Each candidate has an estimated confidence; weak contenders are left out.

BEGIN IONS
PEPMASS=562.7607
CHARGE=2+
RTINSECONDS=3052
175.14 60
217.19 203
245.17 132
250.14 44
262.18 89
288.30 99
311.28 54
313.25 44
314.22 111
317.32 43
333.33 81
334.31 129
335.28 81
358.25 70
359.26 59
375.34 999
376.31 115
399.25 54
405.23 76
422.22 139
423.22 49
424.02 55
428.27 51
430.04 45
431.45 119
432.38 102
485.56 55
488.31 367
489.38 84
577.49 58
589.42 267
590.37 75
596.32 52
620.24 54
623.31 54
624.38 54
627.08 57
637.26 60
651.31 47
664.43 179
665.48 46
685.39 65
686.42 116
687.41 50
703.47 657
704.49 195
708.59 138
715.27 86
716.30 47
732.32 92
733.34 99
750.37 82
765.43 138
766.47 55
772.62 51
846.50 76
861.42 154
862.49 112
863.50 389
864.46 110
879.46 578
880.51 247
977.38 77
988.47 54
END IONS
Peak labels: 175.14: y1 | 288.30: y2 | 375.34: y3 | 488.31: y4 | 589.42: y5 | 703.47: y6 | 863.50: y7 | 262.18: b2 | 422.22: b3 | 637.26: b5 | 750.37: b6 | 358.25: y3-NH3 | 685.39: y6-H2O | 686.42: y6-NH3 | 846.50: y7-NH3 | 405.23: b3-NH3 | 620.24: b5-NH3 | 732.32: b6-H2O | 733.34: b6-NH3 | 376.31: y3+i | 423.22: b3+i | 489.38: y4+i | 590.37: y5+i | 687.41: y6-NH3+i | 704.49: y6+i | 864.46: y7+i
Proposed sequence: M[Oxidation]NC[Carbamidomethyl]NTISLR
Confidence in the match: 99%
Chemical formula: C43H77N15O16S2; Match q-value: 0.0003; Protein: Uncharacterized protein (B9G79_08115, A0A1Z3NDD5); Protein positions: 895-903; Species: Bdellovibrio bacteriovorus; Stretches of unproven order: M1-N2

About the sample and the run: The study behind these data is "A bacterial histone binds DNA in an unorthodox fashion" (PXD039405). The sample: organism: Bdellovibrio bacteriovorus; material: cells; extract: sucrose gradient top fraction (soluble cytosolic proteins); method: LTQ Orbitrap Velos, CID, 120 min stepped gradient. The proteins underwent trypsin digestion. Dissociation method: CID. Fragment m/z values are accurate only to about 0.5.